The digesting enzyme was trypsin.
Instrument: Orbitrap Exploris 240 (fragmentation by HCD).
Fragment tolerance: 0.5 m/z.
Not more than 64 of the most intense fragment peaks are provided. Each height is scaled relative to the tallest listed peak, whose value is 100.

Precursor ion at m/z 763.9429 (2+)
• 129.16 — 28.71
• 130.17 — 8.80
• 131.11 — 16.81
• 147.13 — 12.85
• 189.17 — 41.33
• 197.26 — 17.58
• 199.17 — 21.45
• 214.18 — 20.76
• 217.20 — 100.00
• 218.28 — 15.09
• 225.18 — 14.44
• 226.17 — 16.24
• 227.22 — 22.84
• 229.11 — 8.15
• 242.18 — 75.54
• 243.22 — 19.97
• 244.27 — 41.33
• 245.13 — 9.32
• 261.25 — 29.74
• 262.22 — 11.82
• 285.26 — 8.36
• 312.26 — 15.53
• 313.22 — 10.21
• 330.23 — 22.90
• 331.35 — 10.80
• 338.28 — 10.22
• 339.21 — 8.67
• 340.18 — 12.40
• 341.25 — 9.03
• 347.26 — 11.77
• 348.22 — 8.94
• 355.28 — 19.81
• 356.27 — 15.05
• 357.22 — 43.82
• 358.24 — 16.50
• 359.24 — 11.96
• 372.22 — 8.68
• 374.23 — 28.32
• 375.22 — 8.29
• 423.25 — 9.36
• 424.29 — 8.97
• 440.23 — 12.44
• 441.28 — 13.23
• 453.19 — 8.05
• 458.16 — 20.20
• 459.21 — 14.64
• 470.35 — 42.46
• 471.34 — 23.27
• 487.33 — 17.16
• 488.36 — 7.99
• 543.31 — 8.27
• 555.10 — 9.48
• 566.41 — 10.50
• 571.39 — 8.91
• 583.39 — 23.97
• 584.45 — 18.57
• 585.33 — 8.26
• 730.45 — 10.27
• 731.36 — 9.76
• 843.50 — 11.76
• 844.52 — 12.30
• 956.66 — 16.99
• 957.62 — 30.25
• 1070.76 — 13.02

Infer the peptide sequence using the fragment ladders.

Neutral mass 1525.871 Da (precursor m/z 763.9429, 2+).

Stepping through the y ions from the C-terminus, beginning from water plus a proton (19.018):
y1 147.13: +128.11 = K/Q
y2 261.25: +114.12 = N
y3 374.23: +112.98 = L/I
y4 487.33: +113.10 = L/I
y6 730.45: +243.12 = perhaps D + K/Q, or E + N, or G + W, or R + S (order unknown)
y7 843.50: +113.05 = L/I
y8 956.66: +113.16 = L/I
The gap from the last y ion to the whole peptide (MH+) is 570.22, which corresponds to a stretch that the mass alone does not identify

The b series goes from the N-terminus, and its starting value is a proton (1.007):
b2 217.20: +216.19 = perhaps C + L/I, or D + T, or E + S (order unknown)
b3 330.23: +113.03 = L/I
b4 458.16: +127.93 = K/Q
b5 571.39: +113.23 = L/I

Putting the steps together: [gap 216.19]L(K/Q)LLL[gap 243.12]LLN(K/Q). This is not a full sequence. L = Leu or Ile.

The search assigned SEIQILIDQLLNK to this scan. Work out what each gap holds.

- SE: calculated 216.075, observed 216.19
- DQ: calculated 243.086, observed 243.12
Its calculated mass is 1525.872 Da, and the precursor gives 1525.871.

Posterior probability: 99%
Matched peaks:
147.13 → y1
261.25 → y2
374.23 → y3
487.33 → y4
730.45 → y6
843.50 → y7
956.66 → y8
217.20 → b2
330.23 → b3
458.16 → b4
571.39 → b5
129.16 → y1-18
244.27 → y2-17
199.17 → b2-18
312.26 → b3-18
440.23 → b4-18
441.28 → b4-17
189.17 → a2
543.31 → a5
375.22 → y3 isotope